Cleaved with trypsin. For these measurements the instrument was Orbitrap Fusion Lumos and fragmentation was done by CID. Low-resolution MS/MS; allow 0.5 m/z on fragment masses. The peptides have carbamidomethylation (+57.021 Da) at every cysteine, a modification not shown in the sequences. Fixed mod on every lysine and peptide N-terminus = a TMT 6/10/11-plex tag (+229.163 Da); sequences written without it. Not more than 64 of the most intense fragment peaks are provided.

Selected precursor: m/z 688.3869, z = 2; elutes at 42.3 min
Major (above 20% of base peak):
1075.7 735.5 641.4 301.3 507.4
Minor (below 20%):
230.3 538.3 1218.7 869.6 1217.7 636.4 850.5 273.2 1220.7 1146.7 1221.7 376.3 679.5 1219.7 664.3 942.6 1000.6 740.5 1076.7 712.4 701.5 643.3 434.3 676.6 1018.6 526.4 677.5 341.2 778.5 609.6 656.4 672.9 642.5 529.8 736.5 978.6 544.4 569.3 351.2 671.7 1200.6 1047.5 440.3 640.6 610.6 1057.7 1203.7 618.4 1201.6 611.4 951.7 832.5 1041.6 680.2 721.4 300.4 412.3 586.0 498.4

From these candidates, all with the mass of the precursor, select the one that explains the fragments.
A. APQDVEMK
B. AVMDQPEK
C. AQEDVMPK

Answer: A
Matched ions (b and y): 14 for A, 5 for B and 6 for C.

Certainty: 99%
Peak annotations: a1 (273.2), b1 (301.3), y1 (376.3), y2 (507.4), b3 (526.4), y7++ (538.3), y3 (636.4), b4 (641.4), b4 isotope (642.5), precursor-H2O++ (679.5), a5 (712.4), y4 (735.5), y4 isotope (736.5), b5 (740.5), y5 (850.5), b6 (869.6), y6 (978.6), b7 (1000.6), y7 (1075.7), y7 isotope (1076.7)